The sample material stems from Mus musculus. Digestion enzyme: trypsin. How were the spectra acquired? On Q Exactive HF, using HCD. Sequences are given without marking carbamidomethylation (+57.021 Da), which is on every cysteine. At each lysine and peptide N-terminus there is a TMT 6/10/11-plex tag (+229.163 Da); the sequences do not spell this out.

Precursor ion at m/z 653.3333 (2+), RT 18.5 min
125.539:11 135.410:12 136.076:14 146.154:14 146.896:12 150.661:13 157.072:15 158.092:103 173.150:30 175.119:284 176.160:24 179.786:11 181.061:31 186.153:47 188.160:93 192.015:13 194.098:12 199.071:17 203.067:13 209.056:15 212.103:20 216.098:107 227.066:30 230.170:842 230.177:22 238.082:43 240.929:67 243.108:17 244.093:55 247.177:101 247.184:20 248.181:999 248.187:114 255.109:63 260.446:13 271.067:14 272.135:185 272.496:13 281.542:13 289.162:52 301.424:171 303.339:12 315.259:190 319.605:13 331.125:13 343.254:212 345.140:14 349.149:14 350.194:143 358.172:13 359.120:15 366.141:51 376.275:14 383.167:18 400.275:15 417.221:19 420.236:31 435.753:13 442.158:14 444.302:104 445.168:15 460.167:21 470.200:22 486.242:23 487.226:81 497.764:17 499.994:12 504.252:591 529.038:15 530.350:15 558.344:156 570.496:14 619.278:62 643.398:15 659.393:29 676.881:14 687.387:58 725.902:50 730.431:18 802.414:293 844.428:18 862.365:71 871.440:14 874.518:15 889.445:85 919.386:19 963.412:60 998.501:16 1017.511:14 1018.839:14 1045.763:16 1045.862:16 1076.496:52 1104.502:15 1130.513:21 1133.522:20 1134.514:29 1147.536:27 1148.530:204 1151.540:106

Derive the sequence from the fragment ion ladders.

Converting the precursor at m/z 653.3333 (2+) to neutral mass gives 1304.652 Da.

For the y series, read from the C-terminus and start from water plus a proton (19.018):
y1 175.119: +156.101 = R
y2 289.162: +114.043 = N
y3 417.221: +128.059 = Q
y4 504.252: +87.031 = S
y5 619.278: +115.026 = D
y7 862.365: +243.087 = a gap, perhaps D + Q, or E + N, or G + W
y8 963.412: +101.047 = T
Mass difference, last y ion to MH+: 342.25 = L/I with the terminal +229.16

b series, reading in from the N-terminus, initial value a proton (1.007):
b1 343.254: +342.247 = L/I with the terminal +229.16
b2 444.302: +101.048 = T
b3 558.344: +114.042 = N
b4 687.387: +129.043 = E
b5 802.414: +115.027 = D
b6 889.445: +87.031 = S
b7 1017.511: +128.066 = Q
Between the last b ion and the whole peptide (MH+ - H2O): 270.14 = a gap, perhaps N + R

Calculated mass 1304.652 Da; matched peptide LTNEDSQNR. The masses do not tell L from I, so that choice is not read from the ladders.

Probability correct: 99%
Ions assigned:
175.119  y1
289.162  y2
417.221  y3
504.252  y4
619.278  y5
862.365  y7
963.412  y8
343.254  b1
444.302  b2
558.344  b3
687.387  b4
802.414  b5
889.445  b6
1017.511  b7
158.092  y1-NH3
272.135  y2-NH3
486.242  y4-H2O
487.226  y4-NH3
871.440  b6-H2O
315.259  a1
530.350  a3
659.393  a4
331.125  int DSQ
345.140  int TNE
359.120  int NED
445.168  int DSQN
460.167  int TNED
230.170  cleaved tag